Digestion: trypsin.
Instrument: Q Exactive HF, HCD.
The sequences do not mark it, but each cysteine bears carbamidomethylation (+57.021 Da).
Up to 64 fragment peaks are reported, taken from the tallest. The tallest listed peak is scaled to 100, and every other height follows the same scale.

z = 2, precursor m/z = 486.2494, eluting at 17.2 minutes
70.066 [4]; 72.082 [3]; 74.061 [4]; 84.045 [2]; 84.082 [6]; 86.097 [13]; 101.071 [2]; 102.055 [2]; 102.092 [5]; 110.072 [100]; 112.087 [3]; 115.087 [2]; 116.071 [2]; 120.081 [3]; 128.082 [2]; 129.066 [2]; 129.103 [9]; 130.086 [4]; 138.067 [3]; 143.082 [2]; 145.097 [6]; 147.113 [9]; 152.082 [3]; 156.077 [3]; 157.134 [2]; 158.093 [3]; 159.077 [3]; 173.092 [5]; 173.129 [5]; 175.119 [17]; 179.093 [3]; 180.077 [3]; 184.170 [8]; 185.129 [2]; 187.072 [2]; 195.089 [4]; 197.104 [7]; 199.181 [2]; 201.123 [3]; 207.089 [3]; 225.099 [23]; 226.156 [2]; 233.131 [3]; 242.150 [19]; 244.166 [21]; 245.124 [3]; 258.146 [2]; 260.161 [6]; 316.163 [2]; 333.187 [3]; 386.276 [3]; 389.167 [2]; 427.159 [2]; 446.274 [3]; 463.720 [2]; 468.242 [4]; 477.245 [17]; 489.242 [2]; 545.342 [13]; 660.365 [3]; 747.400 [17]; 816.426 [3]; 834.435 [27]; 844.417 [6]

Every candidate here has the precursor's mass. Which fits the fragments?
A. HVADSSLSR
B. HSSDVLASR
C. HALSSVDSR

Answer: B
Matched b and y ions per candidate: 2 for A, 9 for B and 2 for C.

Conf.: 0.99
Fragment ions: 175.119 [y1] | 333.187 [y3] | 446.274 [y4] | 545.342 [y5] | 660.365 [y6] | 747.400 [y7] | 834.435 [y8] | 225.099 [b2] | 427.159 [b4] | 158.093 [y1-NH3] | 245.124 [y2-NH3] | 316.163 [y3-NH3] | 816.426 [y8-H2O] | 207.089 [b2-H2O] | 197.104 [a2] | 477.245 [p-H2O 2+] | 157.134 [internal LA-CO] | 159.077 [internal AS] | 185.129 [internal LA] | 389.167 [internal SSDV] | 72.082 [Imm-V] | 86.097 [Imm-L/I] | 110.072 [Imm-H] | 112.087 [Imm-R-NH3]